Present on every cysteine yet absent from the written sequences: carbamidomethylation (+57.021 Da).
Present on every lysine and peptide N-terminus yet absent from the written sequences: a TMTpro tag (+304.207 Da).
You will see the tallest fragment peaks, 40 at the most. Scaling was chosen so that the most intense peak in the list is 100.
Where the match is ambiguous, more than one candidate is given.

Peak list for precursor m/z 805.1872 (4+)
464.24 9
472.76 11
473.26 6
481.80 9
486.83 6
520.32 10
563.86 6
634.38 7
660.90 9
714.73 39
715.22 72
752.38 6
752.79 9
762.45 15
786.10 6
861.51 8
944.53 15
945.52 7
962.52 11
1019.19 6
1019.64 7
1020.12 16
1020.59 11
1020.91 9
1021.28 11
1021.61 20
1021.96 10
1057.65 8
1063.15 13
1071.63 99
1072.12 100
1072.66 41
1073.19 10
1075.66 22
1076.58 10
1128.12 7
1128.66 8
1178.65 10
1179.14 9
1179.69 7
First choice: SQNQVTIPSQDQEHGHKENK picked at isotope +1, probability 85%
Chemical formula: C118[13C]21H225N35[15N]6O45
Matched intensity: 41%
Backbone bonds with an ion: 8 of 19
Measured neutral mass: 3216.720 Da (M+1 peak)
Fragment annotation:
464.24 9 none
472.76 11 none
473.26 6 none
481.80 9 none
486.83 6 none
520.32 10 b2
563.86 6 y4(2+)
634.38 7 b3
660.90 9 y6(2+)
714.73 39 y13(3+)
715.22 72 none
752.38 6 none
752.79 9 y14(3+)
762.45 15 b4
786.10 6 none
861.51 8 b5
944.53 15 b6-18
945.52 7 none
962.52 11 b6
1019.19 6 none
1019.64 7 none
1020.12 16 none
1020.59 11 none
1020.91 9 none
1021.28 11 none
1021.61 20 none
1021.96 10 none
1057.65 8 b7-18
1063.15 13 none
1071.63 99 y13(2+)
1072.12 100 none
1072.66 41 none
1073.19 10 none
1075.66 22 b7
1076.58 10 b7 M+1
1128.12 7 y14(2+)
1128.66 8 none
1178.65 10 y15(2+)
1179.14 9 none
1179.69 7 none

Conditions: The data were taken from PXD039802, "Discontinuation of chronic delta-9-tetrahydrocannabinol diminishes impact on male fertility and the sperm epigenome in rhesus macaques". The material is from Macaca mulatta. Recorded for this sample: run type: fraction series; material: seminal fluid; mixed conditions: pre-THC, moderate THC, heavy THC and post-discontinuation samples plus pooled reference. The protein sample was treated with trypsin for digestion. Spectrometer: Orbitrap Fusion. MS2 resolution: low (0.5 m/z tolerance).